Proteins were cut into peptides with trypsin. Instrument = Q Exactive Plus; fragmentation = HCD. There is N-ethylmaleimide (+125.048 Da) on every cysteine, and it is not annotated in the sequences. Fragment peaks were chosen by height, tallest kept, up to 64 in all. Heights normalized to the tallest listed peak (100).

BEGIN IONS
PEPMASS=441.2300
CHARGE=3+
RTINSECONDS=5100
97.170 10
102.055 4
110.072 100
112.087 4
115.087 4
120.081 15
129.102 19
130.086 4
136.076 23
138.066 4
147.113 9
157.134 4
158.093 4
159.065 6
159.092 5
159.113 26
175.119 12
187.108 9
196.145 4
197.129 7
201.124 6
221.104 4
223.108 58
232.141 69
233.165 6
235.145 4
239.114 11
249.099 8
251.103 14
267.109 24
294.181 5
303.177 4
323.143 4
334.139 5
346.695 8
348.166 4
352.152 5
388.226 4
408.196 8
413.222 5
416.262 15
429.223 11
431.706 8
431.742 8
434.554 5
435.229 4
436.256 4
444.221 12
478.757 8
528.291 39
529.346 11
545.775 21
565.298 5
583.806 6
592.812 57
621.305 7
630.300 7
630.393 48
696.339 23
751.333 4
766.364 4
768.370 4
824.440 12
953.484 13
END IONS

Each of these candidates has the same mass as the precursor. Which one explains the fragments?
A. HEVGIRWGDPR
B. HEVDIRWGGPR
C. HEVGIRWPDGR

The answer is C, HEVGIRWPDGR.

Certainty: 99%
What each peak is:
y1+ +R: 175.119
y2+ +G: 232.141
y4+ +PD: 444.221
y5+ +W: 630.300
y8++ +GIR: 478.757
y9++ +V: 528.291
y10++ +E: 592.812
b2+ +HE: 267.109
b6++: 346.695
b9++ +WPD: 545.775
y1-NH3+: 158.093
y10-H2O++: 583.806
b2-H2O+: 249.099
b3-H2O+: 348.166
a2+: 239.114
prec-H2O+++: 435.229
Imm-E: 102.055
Imm-H: 110.072
Imm-R-NH3: 112.087
Imm-W: 159.092